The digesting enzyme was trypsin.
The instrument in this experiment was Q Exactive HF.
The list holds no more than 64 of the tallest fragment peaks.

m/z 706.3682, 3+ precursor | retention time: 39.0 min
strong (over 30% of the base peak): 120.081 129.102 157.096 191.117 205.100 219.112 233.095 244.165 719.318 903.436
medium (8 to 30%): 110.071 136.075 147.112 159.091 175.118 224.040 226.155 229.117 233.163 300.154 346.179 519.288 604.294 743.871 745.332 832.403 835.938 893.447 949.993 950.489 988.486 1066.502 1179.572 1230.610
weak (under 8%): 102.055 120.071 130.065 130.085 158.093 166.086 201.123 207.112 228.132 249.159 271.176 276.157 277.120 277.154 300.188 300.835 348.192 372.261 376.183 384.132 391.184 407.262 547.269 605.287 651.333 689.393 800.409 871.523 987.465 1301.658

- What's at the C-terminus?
  Residue: lysine (K).

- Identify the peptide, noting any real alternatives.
  AFLDALNAAGGKPMEQMKPK (confidence 0.99)

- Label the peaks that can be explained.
  Imm-E 102.06
Imm-F 120.08
y(1)-H2O 129.10
y(1)-NH3 130.09
y(1) 147.11
a(2) 191.12
b(2) 219.11
y(2)-H2O 226.16
y(2) 244.17
LDA internal 300.15
y(3) 372.26
FLD internal 376.18
y(12)^2+ 651.33
b(15)^2+ 743.87
PMEQMK internal 745.33
y(15)^2+ 800.41
y(16)^2+ 835.94
y(17)^2+ 893.45
y(18)^2+ 949.99
y(18)^2+ 13C 950.49
y(8) 988.49
y(11) 1230.61
y(12) 1301.66